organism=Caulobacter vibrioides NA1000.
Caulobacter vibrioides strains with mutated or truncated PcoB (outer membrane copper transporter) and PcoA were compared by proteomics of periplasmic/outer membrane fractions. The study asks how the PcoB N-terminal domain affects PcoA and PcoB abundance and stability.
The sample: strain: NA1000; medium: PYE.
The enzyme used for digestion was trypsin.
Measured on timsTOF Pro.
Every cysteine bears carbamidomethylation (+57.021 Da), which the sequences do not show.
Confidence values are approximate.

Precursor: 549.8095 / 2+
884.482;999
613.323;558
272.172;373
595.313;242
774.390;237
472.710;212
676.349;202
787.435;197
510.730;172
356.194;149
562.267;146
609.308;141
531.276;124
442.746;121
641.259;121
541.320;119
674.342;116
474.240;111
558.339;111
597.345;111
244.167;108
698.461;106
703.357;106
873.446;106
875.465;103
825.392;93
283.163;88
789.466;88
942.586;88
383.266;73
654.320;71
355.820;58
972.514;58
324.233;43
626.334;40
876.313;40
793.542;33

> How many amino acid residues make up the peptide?
Residue count: 10.

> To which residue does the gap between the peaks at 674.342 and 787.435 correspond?
Delta = 113.093; match: leucine or isoleucine (L/I) (residue mass 113.084).

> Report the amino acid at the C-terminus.
R, arginine.

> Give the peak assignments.
m/z 272.172: y2 +PR
m/z 474.240: y4 +SD
m/z 674.342: y6 +LS
m/z 787.435: y7 +L
m/z 884.482: y8 +P
m/z 442.746: y8++
m/z 613.323: internal-PLLSSD

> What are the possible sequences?
  TLPLLSSDPR: 99%

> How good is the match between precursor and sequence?
We calculate m/z 549.8113, so the error is -3.3 ppm.